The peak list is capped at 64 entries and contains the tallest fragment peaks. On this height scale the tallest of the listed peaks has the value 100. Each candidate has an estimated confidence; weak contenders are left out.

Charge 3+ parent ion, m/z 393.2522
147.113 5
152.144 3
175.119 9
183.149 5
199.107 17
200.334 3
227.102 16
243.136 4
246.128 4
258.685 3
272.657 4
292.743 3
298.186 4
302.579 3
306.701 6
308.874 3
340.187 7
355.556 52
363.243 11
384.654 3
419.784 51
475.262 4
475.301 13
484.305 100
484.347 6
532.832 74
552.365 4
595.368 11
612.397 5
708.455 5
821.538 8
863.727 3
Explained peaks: {"y1": 175.119, "y5": 612.397, "y5++": 306.701, "y6++": 363.243, "y7++": 419.784, "y8++": 484.305, "y9++": 532.832, "y9+++": 355.556, "b3": 340.187, "y5-NH3": 595.368, "y5-NH3++": 298.186, "y6-NH3": 708.455, "y7-NH3": 821.538, "y8-H2O++": 475.301, "a2": 183.149, "int PE-CO": 199.107, "int PE": 227.102, "int EI": 243.136}
Best candidate: LPEIIPRIAR (99%)
Modified residues: none; Chemical formula: C54H96N16O13; Calculated monoisotopic mass: 1176.7343 Da; Error: +0.4 ppm; Explained intensity: 89%; Cleavages seen: 6 of 9; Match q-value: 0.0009; Protein's organism: Trichoplusia ni

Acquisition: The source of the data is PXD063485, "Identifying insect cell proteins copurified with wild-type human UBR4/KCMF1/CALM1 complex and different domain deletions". In terms of species, the sample is from Trichoplusia ni. Sample conditions: strain: High Five cells; material: purified recombinant human UBR4/KCMF1/CALM1 complex with copurified insect proteins; extract: HisTrap affinity and size-exclusion purification. Proteins were cut into peptides with trypsin. Mass spectrometer: Orbitrap Exploris 480. Fragmentation method: HCD.